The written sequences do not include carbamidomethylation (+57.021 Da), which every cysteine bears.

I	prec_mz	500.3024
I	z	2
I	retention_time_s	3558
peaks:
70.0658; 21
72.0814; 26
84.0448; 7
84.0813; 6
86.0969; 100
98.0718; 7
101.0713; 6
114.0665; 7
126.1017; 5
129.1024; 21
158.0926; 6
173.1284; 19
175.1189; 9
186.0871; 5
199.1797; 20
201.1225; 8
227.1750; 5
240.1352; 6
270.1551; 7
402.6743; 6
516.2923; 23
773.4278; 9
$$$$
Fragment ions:
175.1189,y_1
516.2923,y_4
773.4278,y_6
227.1750,b_2
158.0926,y_1-NH3
199.1797,a_2
70.0658,imm. P
84.0448,imm. E-H2O
84.0813,imm. K-NH3
86.0969,imm. L/I
Top hit: LLEKPPFR
ID confidence: 0.90
Chemical formula: C48H78N12O11
Precursor mass error: -1.1 ppm
Intensity explained: 63%
Bonds covered: 3 of 7
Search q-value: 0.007
Observed mass: 998.590 Da

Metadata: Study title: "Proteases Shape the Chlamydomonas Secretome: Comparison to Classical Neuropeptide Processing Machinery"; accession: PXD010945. The sample was obtained from Chlamydomonas reinhardtii. Conditions of this sample: material: soluble secretome of mating gametes; extract: SDS-PAGE gel slice, tryptic digest. Proteolysis was carried out with trypsin. The spectra were recorded on Orbitrap Fusion.